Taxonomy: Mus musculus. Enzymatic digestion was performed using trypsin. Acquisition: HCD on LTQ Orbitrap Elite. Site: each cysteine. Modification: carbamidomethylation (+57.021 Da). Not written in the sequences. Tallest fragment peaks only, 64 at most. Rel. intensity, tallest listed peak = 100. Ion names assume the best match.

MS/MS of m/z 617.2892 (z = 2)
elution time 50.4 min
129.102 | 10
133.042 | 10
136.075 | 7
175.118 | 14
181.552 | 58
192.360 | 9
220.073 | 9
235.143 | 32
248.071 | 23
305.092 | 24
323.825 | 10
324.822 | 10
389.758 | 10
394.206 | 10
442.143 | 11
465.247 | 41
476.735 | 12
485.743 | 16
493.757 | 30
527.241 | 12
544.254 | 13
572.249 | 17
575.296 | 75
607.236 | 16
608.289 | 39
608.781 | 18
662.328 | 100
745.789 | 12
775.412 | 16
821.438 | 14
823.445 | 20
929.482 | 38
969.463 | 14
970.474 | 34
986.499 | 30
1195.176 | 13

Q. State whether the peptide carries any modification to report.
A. Yes, the peptide is modified: oxidation on M10.

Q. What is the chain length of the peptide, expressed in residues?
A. It contains 12 residues.

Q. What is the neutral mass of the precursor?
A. 1232.564 Da, the result of (m/z minus 1.00728) times 2.

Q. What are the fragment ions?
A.
133.04,a1+
175.12,y1+
220.07,a2+
248.07,b2+
305.09,b3+
465.25,y9++
493.76,y10++
544.25,a6+
572.25,b6+
575.30,y5+
608.29,precursor-H2O++
608.78,precursor-NH3++
662.33,y6+
775.41,y7+
929.48,y9+
986.50,y10+

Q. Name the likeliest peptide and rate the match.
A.
- CSGPGLSPGM(ox)VR (0.99)